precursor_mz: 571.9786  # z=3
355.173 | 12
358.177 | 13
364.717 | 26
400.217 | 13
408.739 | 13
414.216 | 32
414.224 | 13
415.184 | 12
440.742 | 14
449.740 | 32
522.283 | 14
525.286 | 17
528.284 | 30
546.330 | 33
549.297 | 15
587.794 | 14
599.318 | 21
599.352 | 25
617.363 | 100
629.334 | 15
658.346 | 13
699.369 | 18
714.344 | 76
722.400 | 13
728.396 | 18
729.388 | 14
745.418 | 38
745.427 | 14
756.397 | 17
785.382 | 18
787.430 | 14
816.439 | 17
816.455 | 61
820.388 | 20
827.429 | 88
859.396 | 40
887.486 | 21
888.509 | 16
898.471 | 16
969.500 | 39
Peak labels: 400.22 y8-NH3²⁺, 408.74 y8²⁺, 414.22 b8²⁺, 449.74 b9²⁺, 528.28 b5, 546.33 y5, 549.30 y11-H2O²⁺, 599.32 b6, 599.35 y6-H2O, 617.36 y6, 658.35 y13²⁺, 714.34 b7, 722.40 y14²⁺, 728.40 y7-NH3, 745.42 y7, 816.46 y8, 827.43 b8, 887.49 y9, 898.47 b9, 969.50 b10
Peptide: AAQKEADLAAQAEAAKK (confident)
Mods: none
Monoisotopic mass: 1712.9057 Da
Precursor mass error: +4.8 ppm
Source protein: Large ribosomal subunit protein uL11m (Mrpl11, Q9CQF0)
Position in protein: 176-192
Order not shown by the fragments: A1-Q3, E13-K17

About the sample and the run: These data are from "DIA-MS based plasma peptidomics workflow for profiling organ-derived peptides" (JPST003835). In terms of species, the sample is from Mus musculus. Enzyme: none (no digestion step). The mass spectrometer used for acquisition was timsTOF HT.